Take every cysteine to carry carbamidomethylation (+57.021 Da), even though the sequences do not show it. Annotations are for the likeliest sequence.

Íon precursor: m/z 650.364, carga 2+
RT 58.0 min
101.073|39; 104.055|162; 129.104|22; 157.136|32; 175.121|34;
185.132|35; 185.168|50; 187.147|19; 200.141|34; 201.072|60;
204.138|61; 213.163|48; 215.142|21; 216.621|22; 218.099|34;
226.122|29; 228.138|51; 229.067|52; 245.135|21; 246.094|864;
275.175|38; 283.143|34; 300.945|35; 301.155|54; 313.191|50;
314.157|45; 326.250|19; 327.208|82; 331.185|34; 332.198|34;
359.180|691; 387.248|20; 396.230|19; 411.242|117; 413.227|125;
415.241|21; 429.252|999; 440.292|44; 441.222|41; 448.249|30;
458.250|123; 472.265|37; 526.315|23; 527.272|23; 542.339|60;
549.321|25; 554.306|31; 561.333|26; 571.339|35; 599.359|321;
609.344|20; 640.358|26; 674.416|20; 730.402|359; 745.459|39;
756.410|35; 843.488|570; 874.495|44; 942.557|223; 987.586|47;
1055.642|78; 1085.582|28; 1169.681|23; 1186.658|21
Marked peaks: 175.121: y1; 609.344: y5; 756.410: y6; 1085.582: y9; 215.142: b2; 187.147: a2
Top candidate: ITTDLFTFSVR 0.85
Mods: none | Formula: C60H94N14O18 | Calculated monoisotopic mass: 1298.6871 Da | Explained intensity: 2% | Bond coverage: 4 of 10 | Protein: Siphovirus Gp157 family protein (CNY62_02580, A0A291BW84) | Protein positions: 95-105 | Organism: Brochothrix thermosphacta | Stretches of unproven order: I1-T2, T3-L5, T7-V10
Probably co-isolated: IAQLEAILSDVK, 2+, precursor 650.39. Ions: 185.132: b2; 313.191: b3; 448.249: y4; 561.333: y5; 674.416: y6; 745.459: y7; 874.495: y8; 987.586: y9

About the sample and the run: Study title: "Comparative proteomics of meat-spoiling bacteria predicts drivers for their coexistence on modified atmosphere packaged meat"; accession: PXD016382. Recorded for this sample: material: bacterial cells; medium: meat simulation medium; time: exponential growth phase. Cleaved with trypsin. Instrument = Q Exactive HF-X; fragmentation = HCD.